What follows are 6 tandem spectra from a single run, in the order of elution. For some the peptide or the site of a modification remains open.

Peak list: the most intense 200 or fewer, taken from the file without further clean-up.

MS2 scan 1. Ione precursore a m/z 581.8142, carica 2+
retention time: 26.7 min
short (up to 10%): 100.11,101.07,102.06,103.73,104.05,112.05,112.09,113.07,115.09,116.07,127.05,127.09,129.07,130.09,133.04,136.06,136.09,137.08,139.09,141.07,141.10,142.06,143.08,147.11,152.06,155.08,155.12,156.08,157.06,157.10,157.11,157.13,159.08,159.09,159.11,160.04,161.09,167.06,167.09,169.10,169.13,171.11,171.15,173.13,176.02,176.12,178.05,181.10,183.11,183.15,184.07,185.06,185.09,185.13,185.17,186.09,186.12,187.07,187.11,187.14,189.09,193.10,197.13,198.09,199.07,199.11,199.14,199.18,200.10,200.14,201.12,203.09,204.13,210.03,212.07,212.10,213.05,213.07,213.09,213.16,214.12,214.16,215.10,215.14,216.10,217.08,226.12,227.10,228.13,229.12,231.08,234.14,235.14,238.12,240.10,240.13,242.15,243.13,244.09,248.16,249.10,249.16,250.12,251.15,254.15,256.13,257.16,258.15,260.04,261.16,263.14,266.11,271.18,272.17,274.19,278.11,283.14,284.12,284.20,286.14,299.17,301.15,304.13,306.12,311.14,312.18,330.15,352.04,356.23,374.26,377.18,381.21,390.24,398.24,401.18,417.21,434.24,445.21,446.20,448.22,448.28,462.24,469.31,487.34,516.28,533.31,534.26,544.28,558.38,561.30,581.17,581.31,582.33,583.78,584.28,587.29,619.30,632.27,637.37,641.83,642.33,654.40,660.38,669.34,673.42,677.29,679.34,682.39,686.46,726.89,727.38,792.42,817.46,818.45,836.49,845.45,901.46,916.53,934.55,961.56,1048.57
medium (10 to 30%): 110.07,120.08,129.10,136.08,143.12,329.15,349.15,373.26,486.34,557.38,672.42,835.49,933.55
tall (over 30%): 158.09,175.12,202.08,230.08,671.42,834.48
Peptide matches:
- (cam)-GDVYNALVVR 0.85
Assigned peaks: 112.09 is R-NH3 immonium; 136.08 is Y immonium; 137.08 is Y immonium isotope; 157.11 is y1-H2O; 157.13 is int(AL-CO); 158.09 is y1-NH3; 171.15 is int(VV-CO); 175.12 is y1; 176.12 is y1 isotope; 185.13 is int(AL); 185.17 is int(LV-CO); 186.09 is int(NA); 187.11 is int(DV-CO); 199.14 is int(VV); 202.08 is a2; 203.09 is a2 isotope; 212.07 is b2-H2O; 213.07 is b2-H2O isotope; 213.16 is int(LV); 215.10 is int(DV); 230.08 is b2; 231.08 is b2 isotope; 235.14 is int(VY-CO); 250.12 is int(YN-CO); 257.16 is y2-NH3; 263.14 is int(VY); 274.19 is y2; 278.11 is int(YN); 284.20 is int(ALV); 299.17 is int(NAL); 301.15 is a3; 311.14 is b3-H2O; 329.15 is b3; 330.15 is b3 isotope; 349.15 is int(YNA); 356.23 is y3-NH3; 373.26 is y3; 374.26 is y3 isotope; 377.18 is int(VYN); 398.24 is int(NALV); 448.22 is int(VYNA); 462.24 is int(YNAL); 469.31 is y4-NH3; 486.34 is y4; 487.34 is y4 isotope; 516.28 is y9-NH3 2+; 557.38 is y5; 558.38 is y5 isotope; 654.40 is y6-NH3; 671.42 is y6; 672.42 is y6 isotope; 673.42 is y6 2nd isotope; 677.29 is b6; 817.46 is y7-NH3; 834.48 is y7; 835.49 is y7 isotope; 836.49 is y7 2nd isotope; 916.53 is y8-NH3; 933.55 is y8; 934.55 is y8 isotope; 1048.57 is y9

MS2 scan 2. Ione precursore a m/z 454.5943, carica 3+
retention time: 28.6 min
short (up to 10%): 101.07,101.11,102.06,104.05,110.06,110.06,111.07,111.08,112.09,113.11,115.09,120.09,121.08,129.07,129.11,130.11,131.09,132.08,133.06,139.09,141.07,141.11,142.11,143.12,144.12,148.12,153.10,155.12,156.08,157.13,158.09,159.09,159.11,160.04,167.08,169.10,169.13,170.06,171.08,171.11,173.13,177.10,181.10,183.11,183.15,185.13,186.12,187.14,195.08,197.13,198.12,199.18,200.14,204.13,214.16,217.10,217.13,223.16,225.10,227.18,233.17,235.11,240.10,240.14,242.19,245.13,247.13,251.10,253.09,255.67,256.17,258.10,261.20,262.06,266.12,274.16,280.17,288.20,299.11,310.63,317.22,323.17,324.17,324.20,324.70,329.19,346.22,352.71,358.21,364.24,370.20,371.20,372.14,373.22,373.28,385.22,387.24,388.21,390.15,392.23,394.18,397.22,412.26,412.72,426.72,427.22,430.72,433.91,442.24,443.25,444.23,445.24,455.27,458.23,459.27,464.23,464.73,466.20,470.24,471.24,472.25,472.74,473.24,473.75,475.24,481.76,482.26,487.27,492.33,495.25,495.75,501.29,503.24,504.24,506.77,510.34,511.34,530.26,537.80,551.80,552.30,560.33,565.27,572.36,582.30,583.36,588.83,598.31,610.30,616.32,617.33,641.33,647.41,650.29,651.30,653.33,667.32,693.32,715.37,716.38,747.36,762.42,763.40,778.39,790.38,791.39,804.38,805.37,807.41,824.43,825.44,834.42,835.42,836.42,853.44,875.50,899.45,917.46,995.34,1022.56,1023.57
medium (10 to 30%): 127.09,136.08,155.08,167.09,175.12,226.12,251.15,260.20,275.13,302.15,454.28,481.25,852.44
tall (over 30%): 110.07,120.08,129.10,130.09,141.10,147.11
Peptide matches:
- (cam)-KGPFIDHHLLK 0.70
Assigned peaks: 101.11 is K immonium; 110.07 is H immonium; 111.08 is H immonium isotope; 120.08 is F immonium; 121.08 is F immonium isotope; 127.09 is int(GP-CO); 129.10 is y1-H2O; 130.09 is y1-NH3; 130.11 is y1-H2O isotope; 131.09 is y1-NH3 isotope; 147.11 is y1; 148.12 is y1 isotope; 155.08 is int(GP); 186.12 is b1; 187.14 is y3 2+; 199.18 is int(LL-CO); 217.13 is int(PF-CO); 223.16 is int(HL-CO); 225.10 is int(DH-CO); 226.12 is b2-NH3; 227.18 is int(LL); 242.19 is y2-H2O; 245.13 is int(PF); 247.13 is int(HH-CO); 251.15 is int(HL); 253.09 is int(DH); 255.67 is y4 2+; 260.20 is y2; 261.20 is y2 isotope; 275.13 is int(HH); 302.15 is int(GPF); 323.17 is b3-NH3; 324.20 is y5 2+; 324.70 is y5 2+ isotope; 364.24 is int(HLL); 373.28 is y3; 388.21 is int(HHL); 390.15 is int(DHH); 426.72 is b7 2+; 427.22 is b7 2+ isotope; 459.27 is a4; 470.24 is b4-NH3; 471.24 is b4-NH3 isotope; 473.24 is int(PFID); 487.27 is b4; 492.33 is y4-H2O; 495.25 is b8 2+; 495.75 is b8 2+ isotope; 501.29 is int(HHLL); 503.24 is int(IDHH); 504.24 is int(IDHH) isotope; 510.34 is y4; 511.34 is y4 isotope; 551.80 is b9 2+; 552.30 is b9 2+ isotope; 560.33 is y9 2+; 588.83 is y10 2+; 610.30 is int(PFIDH); 647.41 is y5; 715.37 is b6; 716.38 is b6 isotope; 747.36 is int(PFIDHH); 762.42 is y6; 834.42 is b7-H2O; 835.42 is b7-H2O isotope; 836.42 is b7-H2O 2nd isotope; 852.44 is b7; 853.44 is b7 isotope; 875.50 is y7

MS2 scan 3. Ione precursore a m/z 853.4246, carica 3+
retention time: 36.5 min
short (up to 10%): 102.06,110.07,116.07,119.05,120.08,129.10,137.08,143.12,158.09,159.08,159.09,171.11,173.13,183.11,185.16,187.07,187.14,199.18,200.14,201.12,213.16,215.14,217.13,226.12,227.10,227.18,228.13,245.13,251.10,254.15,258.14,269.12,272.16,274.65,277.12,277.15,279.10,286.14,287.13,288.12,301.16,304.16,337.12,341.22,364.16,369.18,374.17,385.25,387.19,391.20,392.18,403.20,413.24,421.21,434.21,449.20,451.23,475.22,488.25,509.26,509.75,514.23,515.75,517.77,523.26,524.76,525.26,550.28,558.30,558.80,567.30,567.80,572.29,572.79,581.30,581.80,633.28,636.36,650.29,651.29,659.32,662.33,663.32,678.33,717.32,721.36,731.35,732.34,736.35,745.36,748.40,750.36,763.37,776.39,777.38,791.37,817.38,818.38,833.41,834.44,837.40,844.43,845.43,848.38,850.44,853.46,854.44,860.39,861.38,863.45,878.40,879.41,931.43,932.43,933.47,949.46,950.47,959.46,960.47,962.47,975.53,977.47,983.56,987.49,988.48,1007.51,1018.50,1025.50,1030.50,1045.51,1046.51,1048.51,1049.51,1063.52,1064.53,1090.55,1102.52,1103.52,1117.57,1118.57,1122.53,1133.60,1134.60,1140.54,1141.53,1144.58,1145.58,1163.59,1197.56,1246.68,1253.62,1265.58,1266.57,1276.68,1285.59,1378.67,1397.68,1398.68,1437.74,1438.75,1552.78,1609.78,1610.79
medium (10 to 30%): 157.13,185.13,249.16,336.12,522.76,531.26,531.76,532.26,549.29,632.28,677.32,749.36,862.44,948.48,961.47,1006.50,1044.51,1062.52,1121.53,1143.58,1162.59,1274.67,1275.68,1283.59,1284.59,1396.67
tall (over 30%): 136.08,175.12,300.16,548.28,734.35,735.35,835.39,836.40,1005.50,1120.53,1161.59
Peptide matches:
- LADLPEHGQTVLYDGLTGEPFER via the M+1 peak 0.99
Assigned peaks: 102.06 is E immonium; 110.07 is H immonium; 120.08 is F immonium; 136.08 is Y immonium; 137.08 is Y immonium isotope; 143.12 is int(GL-CO); 157.13 is a2; 158.09 is y1-NH3; 159.08 is int(TG); 171.11 is int(GL); 173.13 is int(TV-CO); 175.12 is y1; 183.11 is int(TV-H2O); 185.13 is b2; 185.16 is int(VL-CO); 187.07 is int(AD); 187.14 is int(LT-CO); 201.12 is int(TV); 213.16 is int(VL); 215.14 is int(LT); 217.13 is int(PF-CO); 226.12 is y3 2+; 227.10 is int(PE); 245.13 is int(PF); 249.16 is int(LY-CO); 272.16 is a3; 274.65 is y4 2+; 277.12 is int(FE); 277.15 is int(LY); 279.10 is int(YD); 286.14 is int(DGL); 287.13 is y2-NH3; 288.12 is int(TGE); 300.16 is b3; 301.16 is b3 isotope; 304.16 is y2; 336.12 is int(YDG); 337.12 is int(YDG) isotope; 364.16 is int(PEH); 374.17 is int(EPF); 385.25 is a4; 387.19 is int(DGLT); 392.18 is int(LYD); 413.24 is b4; 434.21 is y3-NH3; 449.20 is int(LYDG); 451.23 is y3; 522.76 is b10-H2O 2+; 523.26 is b10-H2O 2+ isotope; 531.26 is y4-NH3; 531.76 is b10 2+; 532.26 is y4-NH3 isotope; 548.28 is y4; 572.29 is b11-H2O 2+; 572.79 is b11-H2O 2+ isotope; 581.30 is b11 2+; 581.80 is b11 2+ isotope; 650.29 is int(PEHGQT); 651.29 is int(PEHGQT) isotope; 659.32 is y5-H2O; 677.32 is y5; 678.33 is y5 isotope; 717.32 is y6-NH3; 734.35 is y6; 735.35 is y6 isotope; 736.35 is y6 2nd isotope; 748.40 is a7; 776.39 is b7; 817.38 is y7-H2O; 818.38 is y7-H2O isotope; 833.41 is b8; 835.39 is y7; 836.40 is y7 isotope; 837.40 is y7 2nd isotope; 948.48 is y8; 961.47 is b9; 962.47 is b9 isotope; 987.49 is y9-H2O; 988.48 is y9-H2O isotope; 1005.50 is y9; 1006.50 is y9 isotope; 1007.51 is y9 2nd isotope; 1044.51 is b10-H2O; 1045.51 is b10-H2O isotope; 1046.51 is b10-H2O 2nd isotope; 1062.52 is b10; 1063.52 is b10 isotope; 1064.53 is b10 2nd isotope; 1102.52 is y10-H2O; 1103.52 is y10-H2O isotope; 1120.53 is y10; 1121.53 is y10 isotope; 1122.53 is y10 2nd isotope; 1133.60 is a11; 1134.60 is a11 isotope; 1143.58 is b11-H2O; 1144.58 is b11-H2O isotope; 1145.58 is b11-H2O 2nd isotope; 1161.59 is b11; 1162.59 is b11 isotope; 1163.59 is b11 2nd isotope; 1246.68 is a12; 1265.58 is y11-H2O; 1266.57 is y11-H2O isotope; 1274.67 is b12; 1275.68 is b12 isotope; 1276.68 is b12 2nd isotope; 1283.59 is y11; 1284.59 is y11 isotope; 1285.59 is y11 2nd isotope; 1378.67 is y12-H2O; 1396.67 is y12; 1397.68 is y12 isotope; 1398.68 is y12 2nd isotope; 1437.74 is b13; 1438.75 is b13 isotope; 1609.78 is b15; 1610.79 is b15 isotope

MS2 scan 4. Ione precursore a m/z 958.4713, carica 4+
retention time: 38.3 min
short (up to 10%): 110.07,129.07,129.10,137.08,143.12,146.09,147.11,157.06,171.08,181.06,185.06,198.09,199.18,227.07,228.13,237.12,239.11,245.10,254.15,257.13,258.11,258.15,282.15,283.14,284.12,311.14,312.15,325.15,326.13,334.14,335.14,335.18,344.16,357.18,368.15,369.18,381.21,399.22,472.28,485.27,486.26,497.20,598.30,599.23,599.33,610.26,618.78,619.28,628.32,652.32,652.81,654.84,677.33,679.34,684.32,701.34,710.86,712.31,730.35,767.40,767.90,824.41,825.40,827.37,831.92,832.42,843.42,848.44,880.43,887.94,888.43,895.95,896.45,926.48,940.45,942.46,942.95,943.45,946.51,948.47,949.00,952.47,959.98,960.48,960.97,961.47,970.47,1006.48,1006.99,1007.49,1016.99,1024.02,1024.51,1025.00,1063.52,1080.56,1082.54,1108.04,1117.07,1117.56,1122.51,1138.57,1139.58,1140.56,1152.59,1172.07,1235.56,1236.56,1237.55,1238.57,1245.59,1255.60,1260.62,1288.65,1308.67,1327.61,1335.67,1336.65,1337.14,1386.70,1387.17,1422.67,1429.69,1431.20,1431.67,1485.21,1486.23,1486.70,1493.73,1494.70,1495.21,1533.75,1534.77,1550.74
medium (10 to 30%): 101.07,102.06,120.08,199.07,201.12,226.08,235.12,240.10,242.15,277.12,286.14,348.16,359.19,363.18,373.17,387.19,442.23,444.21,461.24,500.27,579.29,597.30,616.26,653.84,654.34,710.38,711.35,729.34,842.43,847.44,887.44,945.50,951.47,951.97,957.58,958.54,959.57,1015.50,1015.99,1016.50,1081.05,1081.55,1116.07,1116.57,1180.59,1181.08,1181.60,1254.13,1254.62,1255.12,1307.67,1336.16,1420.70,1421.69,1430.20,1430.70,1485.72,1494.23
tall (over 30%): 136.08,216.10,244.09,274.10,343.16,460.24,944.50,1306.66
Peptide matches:
- NEVTGDLIQSTYFEALQQQELNPAGHPHIHPSEK via the M+3 peak 0.99
Assigned peaks: 101.07 is Q immonium; 102.06 is E immonium; 110.07 is H immonium; 120.08 is F immonium; 129.07 is int(AG); 129.10 is y1-H2O; 136.08 is Y immonium; 137.08 is Y immonium isotope; 147.11 is y1; 201.12 is int(VT); 216.10 is a2; 226.08 is b2-H2O; 227.07 is b2-NH3; 228.13 is int(LN); 235.12 is int(HP); 240.10 is int(QE-H2O); 242.15 is int(IQ); 244.09 is b2; 245.10 is b2 isotope; 257.13 is int(QQ); 258.11 is int(QE); 258.15 is y2-H2O; 274.10 is int(TGD); 277.12 is int(FE); 283.14 is int(YF-CO); 286.14 is int(GDL); 311.14 is int(YF); 325.15 is b3-H2O; 326.13 is b3-NH3; 343.16 is b3; 344.16 is b3 isotope; 348.16 is int(FEA); 357.18 is int(ELN); 363.18 is y3; 373.17 is int(VTGD); 387.19 is int(EVTG); 399.22 is int(GDLI); 442.23 is y4-H2O; 444.21 is b4; 460.24 is y4; 461.24 is int(FEAL); 485.27 is int(HPHI); 579.29 is y5-H2O; 597.30 is y5; 598.30 is y5 isotope; 599.23 is b6-NH3; 616.26 is b6; 653.84 is y12 2+; 654.34 is y12 2+ isotope; 654.84 is y12 2+ 2nd isotope; 701.34 is a7; 710.38 is y6; 710.86 is y13 2+; 712.31 is b7-NH3; 729.34 is b7; 730.35 is b7 isotope; 767.40 is y14 2+; 767.90 is y14 2+ isotope; 824.41 is b8-H2O; 825.40 is b8-NH3; 831.92 is y15 2+; 832.42 is y15 2+ isotope; 842.43 is b8; 847.44 is y7; 848.44 is y7 isotope; 887.44 is y16-NH3 2+; 887.94 is y16-NH3 2+ isotope; 895.95 is y16 2+; 896.45 is y16 2+ isotope; 926.48 is y8-H2O; 944.50 is y8; 945.50 is y8 isotope; 946.51 is y8 2nd isotope; 951.47 is y17-NH3 2+; 951.97 is y17-NH3 2+ isotope; 952.47 is y17-NH3 2+ 2nd isotope; 970.47 is b9; 1015.50 is y18-NH3 2+; 1015.99 is y18-NH3 2+ isotope; 1016.50 is y18-NH3 2+ 2nd isotope; 1024.02 is y18 2+; 1080.56 is y19 2+; 1081.05 is y19 2+ isotope; 1081.55 is y19 2+ 2nd isotope; 1116.07 is y20 2+; 1116.57 is y20 2+ isotope; 1117.07 is y20 2+ 2nd isotope; 1138.57 is y10; 1139.58 is y10 isotope; 1140.56 is b11-H2O; 1172.07 is y21-NH3 2+; 1180.59 is y21 2+; 1181.08 is y21 2+ isotope; 1254.13 is y22 2+; 1254.62 is y22 2+ isotope; 1255.12 is y22 2+ 2nd isotope; 1288.65 is y12-H2O; 1306.66 is y12; 1307.67 is y12 isotope; 1308.67 is y12 2nd isotope; 1335.67 is y23 2+; 1336.16 is y23 2+ isotope; 1420.70 is y13; 1429.69 is y25 2+; 1430.20 is y25 2+ isotope; 1430.70 is y25 2+ 2nd isotope; 1431.20 is y25 2+ 3rd isotope; 1485.21 is y26-NH3 2+; 1485.72 is y26-NH3 2+ isotope; 1486.23 is y26-NH3 2+ 2nd isotope; 1493.73 is y26 2+; 1494.23 is y26 2+ isotope; 1550.74 is b28-H2O 2+

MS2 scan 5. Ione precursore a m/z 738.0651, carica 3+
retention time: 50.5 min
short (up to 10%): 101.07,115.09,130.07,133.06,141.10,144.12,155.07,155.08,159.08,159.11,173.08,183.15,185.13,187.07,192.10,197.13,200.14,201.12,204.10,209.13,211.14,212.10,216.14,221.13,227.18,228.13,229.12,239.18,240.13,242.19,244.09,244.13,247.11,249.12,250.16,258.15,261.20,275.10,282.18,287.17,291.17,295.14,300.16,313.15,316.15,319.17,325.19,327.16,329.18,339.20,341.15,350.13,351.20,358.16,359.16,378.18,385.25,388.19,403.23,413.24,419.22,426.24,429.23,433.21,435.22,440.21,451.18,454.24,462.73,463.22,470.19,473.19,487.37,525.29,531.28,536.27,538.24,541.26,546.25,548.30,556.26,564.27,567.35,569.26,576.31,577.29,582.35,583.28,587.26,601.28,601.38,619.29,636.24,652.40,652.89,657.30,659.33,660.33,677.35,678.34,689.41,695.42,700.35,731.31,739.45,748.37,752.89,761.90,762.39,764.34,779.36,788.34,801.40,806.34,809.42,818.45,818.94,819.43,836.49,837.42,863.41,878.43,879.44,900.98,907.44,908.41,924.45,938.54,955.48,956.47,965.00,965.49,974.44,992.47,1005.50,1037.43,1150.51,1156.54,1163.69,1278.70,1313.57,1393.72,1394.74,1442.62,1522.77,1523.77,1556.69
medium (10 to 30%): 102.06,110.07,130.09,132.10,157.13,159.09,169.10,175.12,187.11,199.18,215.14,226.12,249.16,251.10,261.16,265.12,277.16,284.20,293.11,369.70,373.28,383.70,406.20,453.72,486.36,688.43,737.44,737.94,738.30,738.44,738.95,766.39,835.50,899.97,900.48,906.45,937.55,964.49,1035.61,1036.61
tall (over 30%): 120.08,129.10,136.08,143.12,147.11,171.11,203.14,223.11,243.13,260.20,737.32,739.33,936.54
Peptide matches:
- GLIEYLEDDKVTFSDILLK via the M+1 peak 0.99
Assigned peaks: 102.06 is E immonium; 120.08 is F immonium; 129.10 is y1-H2O; 130.09 is y1-NH3; 136.08 is Y immonium; 143.12 is a2; 144.12 is a2 isotope; 147.11 is y1; 171.11 is b2; 242.19 is y2-H2O; 260.20 is y2; 261.20 is y2 isotope; 284.20 is b3; 316.15 is int(SDI); 350.13 is int(FSD); 358.16 is int(LED); 359.16 is int(DDK); 373.28 is y3; 385.25 is a4; 388.19 is int(IEY-H2O); 406.20 is int(IEY); 413.24 is b4; 429.23 is int(SDIL); 435.22 is int(VTFS); 451.18 is int(TFSD); 463.22 is int(FSDI); 473.19 is int(LEDD); 486.36 is y4; 487.37 is y4 isotope; 548.30 is a5; 576.31 is b5; 582.35 is y10 2+; 601.38 is y5; 688.43 is y6; 752.89 is y13-H2O 2+; 761.90 is y13 2+; 818.45 is y14 2+; 835.50 is y7; 863.41 is b15 2+; 899.97 is y15 2+; 936.54 is y8; 937.55 is y8 isotope; 955.48 is y16-H2O 2+; 964.49 is y16 2+; 965.00 is y16 2+ isotope; 1035.61 is y9; 1036.61 is y9 isotope; 1163.69 is y10; 1522.77 is y13; 1523.77 is y13 isotope

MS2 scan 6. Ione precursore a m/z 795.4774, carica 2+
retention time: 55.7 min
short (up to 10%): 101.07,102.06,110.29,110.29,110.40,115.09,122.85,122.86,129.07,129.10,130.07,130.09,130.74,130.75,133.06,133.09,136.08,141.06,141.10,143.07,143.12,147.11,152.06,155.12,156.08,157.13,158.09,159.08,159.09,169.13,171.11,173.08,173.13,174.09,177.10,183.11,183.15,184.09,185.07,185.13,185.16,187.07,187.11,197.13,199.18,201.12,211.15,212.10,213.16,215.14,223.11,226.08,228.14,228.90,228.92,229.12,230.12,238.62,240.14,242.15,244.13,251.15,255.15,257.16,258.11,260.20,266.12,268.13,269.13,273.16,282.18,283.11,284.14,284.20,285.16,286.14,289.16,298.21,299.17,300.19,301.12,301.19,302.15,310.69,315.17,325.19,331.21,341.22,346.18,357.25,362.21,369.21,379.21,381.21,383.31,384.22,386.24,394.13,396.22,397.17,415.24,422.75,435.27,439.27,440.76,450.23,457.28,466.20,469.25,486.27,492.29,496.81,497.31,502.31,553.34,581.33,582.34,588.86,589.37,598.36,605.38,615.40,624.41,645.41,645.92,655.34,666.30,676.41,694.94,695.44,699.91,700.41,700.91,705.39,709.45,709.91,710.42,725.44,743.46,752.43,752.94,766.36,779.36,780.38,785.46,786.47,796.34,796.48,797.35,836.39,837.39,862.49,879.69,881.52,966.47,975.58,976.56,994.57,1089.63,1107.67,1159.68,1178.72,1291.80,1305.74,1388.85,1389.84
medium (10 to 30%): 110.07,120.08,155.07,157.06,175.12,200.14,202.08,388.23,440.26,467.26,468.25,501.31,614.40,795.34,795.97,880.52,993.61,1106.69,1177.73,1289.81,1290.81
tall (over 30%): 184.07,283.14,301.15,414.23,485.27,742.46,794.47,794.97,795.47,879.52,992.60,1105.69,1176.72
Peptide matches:
- (cam)-GSVLAIIHQLLGGVR 0.55
Assigned peaks: 101.07 is Q immonium; 110.07 is H immonium; 143.12 is int(LG-CO); 157.13 is int(LA-CO); 158.09 is y1-NH3; 171.11 is int(LG); 174.09 is a2; 175.12 is y1; 184.07 is b2-H2O; 185.07 is b2-H2O isotope; 185.13 is int(LA); 185.16 is int(VL-CO); 187.11 is int(SV); 202.08 is b2; 213.16 is int(VL); 228.14 is int(LGG); 242.15 is int(QL); 251.15 is int(IH); 257.16 is y2-NH3; 266.12 is int(HQ); 273.16 is a3; 282.18 is int(SVL-H2O); 283.14 is b3-H2O; 284.14 is b3-H2O isotope; 284.20 is int(VLA); 298.21 is int(LAI); 300.19 is int(SVL); 301.15 is b3; 302.15 is b3 isotope; 331.21 is y3; 341.22 is int(LLGG); 379.21 is int(IHQ); 388.23 is y4; 396.22 is b4-H2O; 414.23 is b4; 415.24 is b4 isotope; 435.27 is int(AIIH); 440.26 is y8 2+; 440.76 is y8 2+ isotope; 457.28 is a5; 467.26 is b5-H2O; 485.27 is b5; 486.27 is b5 isotope; 492.29 is int(IIHQ); 496.81 is y9 2+; 497.31 is y9 2+ isotope; 501.31 is y5; 502.31 is y5 isotope; 553.34 is y10 2+; 588.86 is y11 2+; 598.36 is b6; 614.40 is y6; 645.41 is y12 2+; 694.94 is y13 2+; 695.44 is y13 2+ isotope; 699.91 is b14-NH3 2+; 700.41 is b14-NH3 2+ isotope; 700.91 is b14-NH3 2+ 2nd isotope; 725.44 is y7-NH3; 742.46 is y7; 743.46 is y7 isotope; 786.47 is parent-H2O 2+; 862.49 is y8-NH3; 879.52 is y8; 880.52 is y8 isotope; 881.52 is y8 2nd isotope; 975.58 is y9-NH3; 976.56 is b9; 992.60 is y9; 993.61 is y9 isotope; 1089.63 is b10; 1105.69 is y10; 1106.69 is y10 isotope; 1176.72 is y11; 1177.73 is y11 isotope; 1289.81 is y12; 1290.81 is y12 isotope

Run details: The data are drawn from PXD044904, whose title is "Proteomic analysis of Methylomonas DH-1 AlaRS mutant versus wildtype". Sample source (organism): Methylomonas sp. The study asks why a single-point mutation (L219M) in alanyl-tRNA synthetase raises lactate tolerance in the methanotroph Methylomonas sp. DH-1. Whole-cell proteomes of strains carrying wild-type AlaRS or AlaRS L219M were compared under normal growth and lactate stress. Cell lysate proteins (100 µg) in TEAB reduced with DTT, alkylated with IAA, trypsin-digested, desalted on Oasis HLB; nanoLC on PepMap C18 50 cm, 130 min gradient; Q Exactive Plus positive mode, data-dependent top 12. Recorded for this sample: strain: DH-1; material: cells; medium: nitrate mineral salts medium with 20% methane. Proteolytic enzyme: trypsin. Peptides were fragmented with HCD and the spectra were recorded on Q Exactive Plus.